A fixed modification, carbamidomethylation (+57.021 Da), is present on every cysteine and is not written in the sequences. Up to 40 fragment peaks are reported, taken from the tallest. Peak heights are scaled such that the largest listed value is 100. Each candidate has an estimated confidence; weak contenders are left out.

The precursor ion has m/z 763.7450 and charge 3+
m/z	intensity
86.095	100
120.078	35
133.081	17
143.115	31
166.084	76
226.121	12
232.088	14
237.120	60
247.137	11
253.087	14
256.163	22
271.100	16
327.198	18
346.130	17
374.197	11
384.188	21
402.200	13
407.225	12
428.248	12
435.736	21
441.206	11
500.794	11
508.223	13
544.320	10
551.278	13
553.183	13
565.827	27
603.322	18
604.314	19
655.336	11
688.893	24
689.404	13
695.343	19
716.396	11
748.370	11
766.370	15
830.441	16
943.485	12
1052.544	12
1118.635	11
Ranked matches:
1) AALAEFISTLIFVFAGSGSGIAF (0.90)
Chemical formula: C110H165N23O30
Calculated monoisotopic mass: 2288.2093 Da
Mass error: +1.7 ppm
Matched intensity: 50%
Source protein: Aquaporin TIP1-1 (L484_022578, W9RIV2)
Position in protein: 22-44
Neutral mass: 2288.213 Da
Order not shown by the fragments: A1-L3, E5-F6, S8-F14, G16-S17, G18-S19, G20-I21
Fragment matches:
- imm. L/I, 86.10
- imm. F, 120.08
- y1+, 166.08
- y2+, 237.12
- b3+, 256.16
- b4+, 327.20
- y4+, 407.23
- y6+, 551.28
- b6+, 603.32
- y8+, 695.34
- b7+, 716.40
- y9-H2O+, 748.37
- y9+, 766.37

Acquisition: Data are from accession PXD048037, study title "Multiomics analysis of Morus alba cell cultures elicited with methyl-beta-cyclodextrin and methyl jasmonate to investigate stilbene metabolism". Source species: Morus alba. Sample details: material: suspension culture cells; extract: total protein, phenol extraction, tryptic digest; time: 48 h. Enzyme used for proteolysis: trypsin. The spectra come from 6550 iFunnel Q-TOF LC/MS, and fragmentation was by CID.